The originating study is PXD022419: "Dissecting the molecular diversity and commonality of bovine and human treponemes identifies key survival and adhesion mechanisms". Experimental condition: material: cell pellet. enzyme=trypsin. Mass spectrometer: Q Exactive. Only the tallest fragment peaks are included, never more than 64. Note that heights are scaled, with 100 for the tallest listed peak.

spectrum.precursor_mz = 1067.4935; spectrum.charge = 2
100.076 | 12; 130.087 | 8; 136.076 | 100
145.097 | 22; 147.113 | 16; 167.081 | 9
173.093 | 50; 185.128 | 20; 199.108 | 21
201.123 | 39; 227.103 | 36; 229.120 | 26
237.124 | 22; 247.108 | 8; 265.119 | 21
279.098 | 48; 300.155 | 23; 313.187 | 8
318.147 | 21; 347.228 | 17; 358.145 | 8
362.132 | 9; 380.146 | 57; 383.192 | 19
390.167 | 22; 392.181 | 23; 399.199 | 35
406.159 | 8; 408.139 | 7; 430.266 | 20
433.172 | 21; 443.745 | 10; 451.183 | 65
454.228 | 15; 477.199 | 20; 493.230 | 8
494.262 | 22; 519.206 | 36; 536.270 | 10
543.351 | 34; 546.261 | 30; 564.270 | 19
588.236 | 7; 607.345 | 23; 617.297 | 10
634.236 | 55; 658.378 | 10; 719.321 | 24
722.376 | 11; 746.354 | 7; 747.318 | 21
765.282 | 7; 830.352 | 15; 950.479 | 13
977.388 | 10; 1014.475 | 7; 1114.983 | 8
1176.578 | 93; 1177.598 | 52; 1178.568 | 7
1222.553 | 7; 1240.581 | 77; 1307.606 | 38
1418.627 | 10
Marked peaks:
* 130.087 = y1-NH3
* 136.076 = imm. Y
* 145.097 = a2
* 147.113 = y1
* 173.093 = b2
* 300.155 = int(DLA)
* 313.187 = int(LAQ)
* 318.147 = b3-H2O
* 347.228 = y3
* 358.145 = int(MPE)
* 362.132 = int(TYD-H2O)
* 380.146 = int(TYD)
* 390.167 = int(PEY)
* 392.181 = int(YDL)
* 408.139 = int(YED)
* 430.266 = y4-CH4SO
* 433.172 = b4-H2O
* 451.183 = b4
* 477.199 = int(DLM[Oxidation]T)
* 493.230 = int(TYDL)
* 494.262 = y4
* 519.206 = int(PEYE)
* 536.270 = a5
* 543.351 = y5-CH4SO
* 546.261 = b5-H2O
* 564.270 = b5
* 607.345 = y5
* 617.297 = b6-H2O
* 634.236 = int(PEYED)
* 658.378 = y6-CH4SO
* 722.376 = y6
* 747.318 = int(PEYEDL)
* 950.479 = y8-CH4SO
* 1014.475 = y8
* 1176.578 = y10-CH4SO
* 1222.553 = y10-H2O
* 1240.581 = y10
Candidate: ATYDLAQMPEYEDLM[Oxidation]TVK
Estimated confidence: very high, 99%
Modifications: oxidation on M15 | Molecular formula: C93H144N20O33S2 | Monoisotopic mass: 2132.9646 Da | Bond coverage: 10 of 17 | Source protein: 4-hydroxybutyryl-CoA dehydratase/vinylacetyl-CoA-Delta-isomerase (HMPREF9195_01869, A0AA87NQI7) | Protein positions: 45-62